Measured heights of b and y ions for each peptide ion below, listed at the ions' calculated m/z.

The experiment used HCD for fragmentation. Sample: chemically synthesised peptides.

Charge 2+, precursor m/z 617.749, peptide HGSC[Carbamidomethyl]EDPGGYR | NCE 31
	175.119 : 9 = y1
	195.088 : 33 = b2
	282.120 : 5 = b3
	549.278 : 100 = y5
	686.220 : 41 = b6
	953.378 : 5 = y8
	1040.410 : 15 = y9
	1097.432 : 34 = y10

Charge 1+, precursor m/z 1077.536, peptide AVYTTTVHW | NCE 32
	171.113 : 2 = b2
	205.097 : 2 = y1
	334.176 : 8 = b3
	342.156 : 100 = y2
	435.224 : 13 = b4
	441.224 : 12 = y3
	542.272 : 10 = y4
	637.319 : 7 = b6
	643.320 : 6 = y5
	736.388 : 3 = b7
	744.367 : 5 = y6
	873.446 : 14 = b8
	907.431 : 4 = y7

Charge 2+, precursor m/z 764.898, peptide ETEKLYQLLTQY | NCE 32
	182.081 : 39 = y1
	231.098 : 11 = b2
	310.140 : 77 = y2
	360.140 : 10 = b3
	411.187 : 64 = y3
	446.724 : 17 = b7^2
	488.235 : 20 = b4
	503.266 : 16 = b8^2
	524.271 : 11 = y4
	601.319 : 89 = b5
	610.332 : 18 = b10^2
	764.383 : 52 = b6
	892.441 : 94 = b7
	1005.525 : 100 = b8
	1118.609 : 36 = b9
	1169.656 : 5 = y9
	1219.657 : 10 = b10

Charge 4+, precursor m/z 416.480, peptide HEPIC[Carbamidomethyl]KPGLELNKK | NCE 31
	147.113 : 72 = y1
	267.109 : 100 = b2
	275.208 : 13 = y2
	389.251 : 24 = y3
	449.771 : 86 = y8^2
	460.226 : 35 = b8^2
	466.271 : 12 = y12^3
	477.246 : 38 = b4
	502.335 : 33 = y4
	516.768 : 17 = b9^2
	581.290 : 18 = b10^2
	593.834 : 14 = y10^2
	631.377 : 21 = y5
	637.276 : 18 = b5
	801.483 : 14 = y7
	898.536 : 24 = y8

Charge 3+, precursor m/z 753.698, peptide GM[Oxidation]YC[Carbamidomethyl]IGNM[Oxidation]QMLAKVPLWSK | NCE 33
	147.113 : 20 = y1
	205.064 : 58 = b2
	234.145 : 25 = y2
	368.127 : 20 = b3
	420.224 : 36 = y3
	528.158 : 4 = b4
	533.308 : 4 = y4
	630.361 : 100 = y5
	729.429 : 21 = y6
	781.415 : 3 = y13^2
	809.926 : 35 = y14^2
	857.524 : 16 = y7
	866.468 : 23 = y15^2
	928.561 : 25 = y8
	946.483 : 10 = y16^2
	1028.015 : 12 = y17^2
	1041.646 : 18 = y9
	1172.686 : 4 = y10

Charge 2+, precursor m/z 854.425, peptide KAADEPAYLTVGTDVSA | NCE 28
	177.087 : 45 = y2
	271.176 : 9 = b3
	276.155 : 15 = y3
	386.203 : 15 = b4
	391.182 : 5 = y4
	480.245 : 10 = b9^2
	515.246 : 47 = b5
	530.769 : 55 = b10^2
	549.251 : 21 = y6
	580.303 : 8 = b11^2
	608.814 : 32 = b12^2
	648.320 : 18 = y7
	659.338 : 16 = b13^2
	683.336 : 38 = b7
	716.851 : 32 = b14^2
	749.368 : 19 = y8
	766.386 : 13 = b15^2
	809.902 : 20 = b16^2
	846.399 : 72 = b8
	862.452 : 6 = y9
	959.483 : 100 = b9
	1060.531 : 74 = b10
	1159.599 : 64 = b11
	1193.605 : 5 = y12
	1216.621 : 17 = b12
	1317.668 : 11 = b13
	1432.695 : 17 = b14